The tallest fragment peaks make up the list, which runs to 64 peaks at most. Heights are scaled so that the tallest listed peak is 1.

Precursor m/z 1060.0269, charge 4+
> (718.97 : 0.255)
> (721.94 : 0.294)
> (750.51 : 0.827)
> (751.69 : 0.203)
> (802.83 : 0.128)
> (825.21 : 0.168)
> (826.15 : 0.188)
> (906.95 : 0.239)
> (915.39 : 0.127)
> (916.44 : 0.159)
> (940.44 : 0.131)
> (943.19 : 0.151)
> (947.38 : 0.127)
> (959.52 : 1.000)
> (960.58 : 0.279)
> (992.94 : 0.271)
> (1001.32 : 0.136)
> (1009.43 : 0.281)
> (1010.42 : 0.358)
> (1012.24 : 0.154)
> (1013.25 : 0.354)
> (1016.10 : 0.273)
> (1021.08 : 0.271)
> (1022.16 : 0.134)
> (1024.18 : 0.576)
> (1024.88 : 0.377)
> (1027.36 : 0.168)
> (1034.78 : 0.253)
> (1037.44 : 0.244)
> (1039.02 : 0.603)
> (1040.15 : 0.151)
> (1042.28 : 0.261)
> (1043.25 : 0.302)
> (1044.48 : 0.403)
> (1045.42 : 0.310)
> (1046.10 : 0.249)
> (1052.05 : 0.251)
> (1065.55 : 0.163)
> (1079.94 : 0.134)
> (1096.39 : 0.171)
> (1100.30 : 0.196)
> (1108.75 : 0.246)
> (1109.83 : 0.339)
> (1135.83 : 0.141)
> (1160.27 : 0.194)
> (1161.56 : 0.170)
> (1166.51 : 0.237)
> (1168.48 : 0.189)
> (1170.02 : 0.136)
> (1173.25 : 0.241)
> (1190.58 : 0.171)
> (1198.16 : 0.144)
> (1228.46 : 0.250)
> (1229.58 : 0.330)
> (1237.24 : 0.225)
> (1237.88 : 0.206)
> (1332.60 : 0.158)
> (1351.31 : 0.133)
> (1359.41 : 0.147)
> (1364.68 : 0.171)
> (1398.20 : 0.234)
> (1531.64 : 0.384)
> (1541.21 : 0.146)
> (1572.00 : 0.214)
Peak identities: y12++ = 750.51, b19++ = 947.38, y16++ = 959.52, y17++ = 1024.18, b22++ = 1096.39, y20++ = 1173.25, y10-H2O or y33+++ = 1190.58, y21++ = 1237.24, y37+++ = 1332.60
Best hit: QNLLQAAGNVGQASGELLQQIGESDTDPH(cam)FQDVLM(ox)QLAK - 0.25; or QNLLQAAGNVGQASGELLQQIGESD(cam)TDPHFQDVLM(ox)QLAK - 0.05; or QNLLQAAGNVGQASGELLQQIGESDTD(cam)PHFQDVLM(ox)QLAK - 0.05
Same sequence; the site is what is uncertain.

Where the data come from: The proteins were cleaved with trypsin. Peptide fragmentation: CID. Fragment masses are of low resolution, good to about 0.5 m/z.